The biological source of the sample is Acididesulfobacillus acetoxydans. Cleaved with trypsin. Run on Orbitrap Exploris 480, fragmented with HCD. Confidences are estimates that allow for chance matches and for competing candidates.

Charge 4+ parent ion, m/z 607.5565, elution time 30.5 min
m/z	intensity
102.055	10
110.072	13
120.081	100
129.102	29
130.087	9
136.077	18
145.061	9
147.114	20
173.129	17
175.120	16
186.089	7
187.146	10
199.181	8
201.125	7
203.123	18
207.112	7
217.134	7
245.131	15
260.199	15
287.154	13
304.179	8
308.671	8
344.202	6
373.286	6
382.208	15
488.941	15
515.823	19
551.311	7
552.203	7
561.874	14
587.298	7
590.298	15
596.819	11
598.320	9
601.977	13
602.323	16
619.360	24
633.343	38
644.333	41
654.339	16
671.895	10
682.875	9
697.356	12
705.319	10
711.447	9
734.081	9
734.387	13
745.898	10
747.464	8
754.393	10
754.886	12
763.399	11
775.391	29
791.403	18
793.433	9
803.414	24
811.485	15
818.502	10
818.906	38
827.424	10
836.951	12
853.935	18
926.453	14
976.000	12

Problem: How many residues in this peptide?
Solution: A total of 21 residues.

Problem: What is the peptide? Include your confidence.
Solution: FRPWGFSGGQDGSRNEFEILK
Certainty: very strong

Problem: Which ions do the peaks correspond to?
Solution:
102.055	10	E immonium
110.072	13	unassigned
120.081	100	F immonium
129.102	29	y1-H2O
130.087	9	y1-NH3
136.077	18	unassigned
145.061	9	unassigned
147.114	20	y1
173.129	17	unassigned
175.120	16	unassigned
186.089	7	unassigned
187.146	10	y3 2+
199.181	8	unassigned
201.125	7	unassigned
203.123	18	unassigned
207.112	7	unassigned
217.134	7	unassigned
245.131	15	unassigned
260.199	15	y2
287.154	13	b2-NH3
304.179	8	b2
308.671	8	unassigned
344.202	6	unassigned
373.286	6	y3
382.208	15	unassigned
488.941	15	unassigned
515.823	19	unassigned
551.311	7	unassigned
552.203	7	unassigned
561.874	14	unassigned
587.298	7	unassigned
590.298	15	unassigned
596.819	11	y10 2+
598.320	9	unassigned
601.977	13	unassigned
602.323	16	unassigned
619.360	24	unassigned
633.343	38	unassigned
644.333	41	b5
654.339	16	y11 2+
671.895	10	unassigned
682.875	9	unassigned
697.356	12	unassigned
705.319	10	unassigned
711.447	9	unassigned
734.081	9	unassigned
734.387	13	unassigned
745.898	10	unassigned
747.464	8	unassigned
754.393	10	unassigned
754.886	12	unassigned
763.399	11	unassigned
775.391	29	y14 2+
791.403	18	b6
793.433	9	unassigned
803.414	24	unassigned
811.485	15	unassigned
818.502	10	unassigned
818.906	38	y15 2+
827.424	10	unassigned
836.951	12	unassigned
853.935	18	unassigned
926.453	14	unassigned
976.000	12	unassigned

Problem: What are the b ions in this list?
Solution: b2, b5 and b6.